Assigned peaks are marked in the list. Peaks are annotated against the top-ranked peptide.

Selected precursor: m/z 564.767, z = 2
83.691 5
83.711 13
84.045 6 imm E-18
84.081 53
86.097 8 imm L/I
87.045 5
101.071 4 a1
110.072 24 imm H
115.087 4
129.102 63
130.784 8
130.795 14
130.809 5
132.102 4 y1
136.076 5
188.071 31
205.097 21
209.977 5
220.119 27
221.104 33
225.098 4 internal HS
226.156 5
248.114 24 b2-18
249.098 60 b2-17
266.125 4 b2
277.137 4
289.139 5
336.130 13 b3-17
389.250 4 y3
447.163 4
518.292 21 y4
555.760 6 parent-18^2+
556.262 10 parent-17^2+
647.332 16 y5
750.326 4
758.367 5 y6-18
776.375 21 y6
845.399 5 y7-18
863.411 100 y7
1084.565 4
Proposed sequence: QHSEEERTL
Certainty: almost certain
Modifications: none
Molecular formula: C45H73N15O19
Monoisotopic mass: 1127.5207 Da
Matched intensity: 51%
Bonds covered: 6 of 8
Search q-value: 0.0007
Protein: Nuclear prelamin A recognition factor (NARF, Q9UHQ1)
Order not shown by the fragments: Q1-H2, R7-T8

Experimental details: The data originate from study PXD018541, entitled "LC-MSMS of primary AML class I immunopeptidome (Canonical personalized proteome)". organism=Homo sapiens. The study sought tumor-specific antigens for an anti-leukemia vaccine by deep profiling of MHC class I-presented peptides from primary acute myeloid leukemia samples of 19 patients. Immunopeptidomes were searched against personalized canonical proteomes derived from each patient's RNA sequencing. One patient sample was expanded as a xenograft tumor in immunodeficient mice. Sample details: material: leukemic blasts; clinical group: acute myeloid leukemia; extract: MHC class I peptides. Protease digestion: not performed. Instrument of acquisition: Q Exactive HF.